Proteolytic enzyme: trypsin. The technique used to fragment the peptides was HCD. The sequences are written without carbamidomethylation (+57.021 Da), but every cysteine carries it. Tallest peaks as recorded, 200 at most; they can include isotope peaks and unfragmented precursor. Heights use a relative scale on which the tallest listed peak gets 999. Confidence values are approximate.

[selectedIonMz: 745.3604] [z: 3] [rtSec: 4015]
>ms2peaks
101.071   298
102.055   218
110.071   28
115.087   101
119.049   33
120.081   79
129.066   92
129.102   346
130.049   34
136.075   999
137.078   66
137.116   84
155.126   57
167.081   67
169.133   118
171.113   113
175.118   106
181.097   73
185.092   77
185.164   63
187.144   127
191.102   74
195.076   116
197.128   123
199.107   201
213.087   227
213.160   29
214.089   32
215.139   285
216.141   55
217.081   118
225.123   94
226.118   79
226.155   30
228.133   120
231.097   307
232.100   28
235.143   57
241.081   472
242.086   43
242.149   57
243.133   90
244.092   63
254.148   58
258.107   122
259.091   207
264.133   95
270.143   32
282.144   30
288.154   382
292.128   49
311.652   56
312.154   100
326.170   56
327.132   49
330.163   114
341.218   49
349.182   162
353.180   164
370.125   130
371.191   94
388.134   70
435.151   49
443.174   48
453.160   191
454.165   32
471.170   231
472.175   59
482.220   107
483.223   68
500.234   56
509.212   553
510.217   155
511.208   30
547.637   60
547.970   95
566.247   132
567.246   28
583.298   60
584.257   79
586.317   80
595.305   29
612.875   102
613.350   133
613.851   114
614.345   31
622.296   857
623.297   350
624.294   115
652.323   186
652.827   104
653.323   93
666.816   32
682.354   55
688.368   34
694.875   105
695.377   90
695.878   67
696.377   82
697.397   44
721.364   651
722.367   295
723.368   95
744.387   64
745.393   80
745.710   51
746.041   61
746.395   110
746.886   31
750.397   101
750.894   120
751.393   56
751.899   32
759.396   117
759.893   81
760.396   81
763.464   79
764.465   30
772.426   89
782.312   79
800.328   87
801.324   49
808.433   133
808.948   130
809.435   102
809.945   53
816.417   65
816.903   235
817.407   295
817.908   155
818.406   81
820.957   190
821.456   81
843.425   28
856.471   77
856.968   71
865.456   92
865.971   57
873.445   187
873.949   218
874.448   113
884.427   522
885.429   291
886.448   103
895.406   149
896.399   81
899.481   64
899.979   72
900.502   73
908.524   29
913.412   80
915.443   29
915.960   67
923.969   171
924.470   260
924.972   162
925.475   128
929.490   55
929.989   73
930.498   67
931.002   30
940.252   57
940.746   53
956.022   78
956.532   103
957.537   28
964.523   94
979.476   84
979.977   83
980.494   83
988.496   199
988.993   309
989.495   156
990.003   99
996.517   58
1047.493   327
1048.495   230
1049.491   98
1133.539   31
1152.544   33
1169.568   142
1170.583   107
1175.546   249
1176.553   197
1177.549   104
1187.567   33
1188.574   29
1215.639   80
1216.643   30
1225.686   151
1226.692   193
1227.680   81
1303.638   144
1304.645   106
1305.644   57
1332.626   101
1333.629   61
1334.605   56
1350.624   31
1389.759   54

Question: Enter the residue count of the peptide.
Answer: The peptide is 18 residues long.

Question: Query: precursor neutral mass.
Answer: 2233.059 Da, where the mass equals 3 times (m/z − 1.00728).

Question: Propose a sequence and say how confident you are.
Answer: EEETLDTIKQYYVLCSSR (very high)

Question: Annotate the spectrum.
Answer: 175.118 [y(1)]; 349.182 [y(3)]; 509.212 [y(4)]; 622.296 [y(5)]; 311.652 [y(5)++]; 721.364 [y(6)]; 884.427 [y(7)]; 1047.493 [y(8)]; 1175.546 [y(9)]; 1303.638 [y(10)]; 652.323 [y(10)++]; 759.396 [y(12)++]; 816.903 [y(13)++]; 873.445 [y(14)++]; 923.969 [y(15)++]; 988.496 [y(16)++]; 259.091 [b(2)]; 388.134 [b(3)]; 1187.567 [b(10)]; 979.476 [y(16)-H2O++]; 241.081 [b(2)-H2O]; 370.125 [b(3)-H2O]; 471.170 [b(4)-H2O]; 584.257 [b(5)-H2O]; 800.328 [b(7)-H2O]; 913.412 [b(8)-H2O]; 1169.568 [b(10)-H2O]; 1332.626 [b(11)-H2O]; 666.816 [b(11)-H2O++]; 102.055 [a(1)]; 231.097 [a(2)]; 185.164 [internal VL-CO]; 187.144 [internal TL-CO]; 197.128 [internal TL-H2O]; 213.160 [internal VL]; 215.139 [internal TL]; 217.081 [internal DT]; 264.133 [internal QY-CO]; 292.128 [internal QY]; 312.154 [internal TLD-H2O]; 327.132 [internal YY]; 330.163 [internal TLD]; 101.071 [imm(Q)]; 136.075 [imm(Y)]; 137.078 [imm(Y) isotope]; 216.141 [internal TL isotope]; 232.100 [a(2) isotope]; 242.086 [b(2)-H2O isotope]; 472.175 [b(4)-H2O isotope]; 510.217 [y(4) isotope]; 623.297 [y(5) isotope]; 624.294 [y(5) 2nd isotope]; 652.827 [y(10)++ isotope]; 653.323 [y(10)++ 2nd isotope]; 722.367 [y(6) isotope]; 723.368 [y(6) 2nd isotope]; 759.893 [y(12)++ isotope]; 760.396 [y(12)++ 2nd isotope]; 801.324 [b(7)-H2O isotope]; 817.407 [y(13)++ isotope]; 817.908 [y(13)++ 2nd isotope]; 818.406 [y(13)++ 3rd isotope]; 873.949 [y(14)++ isotope]; 874.448 [y(14)++ 2nd isotope]; 885.429 [y(7) isotope]; 924.470 [y(15)++ isotope]; 924.972 [y(15)++ 2nd isotope]; 925.475 [y(15)++ 3rd isotope]; 979.977 [y(16)-H2O++ isotope]; 988.993 [y(16)++ isotope]; 989.495 [y(16)++ 2nd isotope]; 990.003 [y(16)++ 3rd isotope]; 1048.495 [y(8) isotope]; 1049.491 [y(8) 2nd isotope]; 1176.553 [y(9) isotope]; 1177.549 [y(9) 2nd isotope]; 1188.574 [b(10) isotope]; 1304.645 [y(10) isotope]; 1305.644 [y(10) 2nd isotope]; 1333.629 [b(11)-H2O isotope]

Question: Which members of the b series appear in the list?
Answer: b2, b3 and b10.

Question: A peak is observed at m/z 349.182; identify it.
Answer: m/z 349.182 represents y(3), namely the last 3 residues (SSR), charge 1+.

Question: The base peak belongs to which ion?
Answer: The peak at m/z 136.075 comes from imm(Y), that is, the immonium ion of tyrosine.

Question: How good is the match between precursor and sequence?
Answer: The error is +0.9 ppm, given a calculated m/z of 745.3597.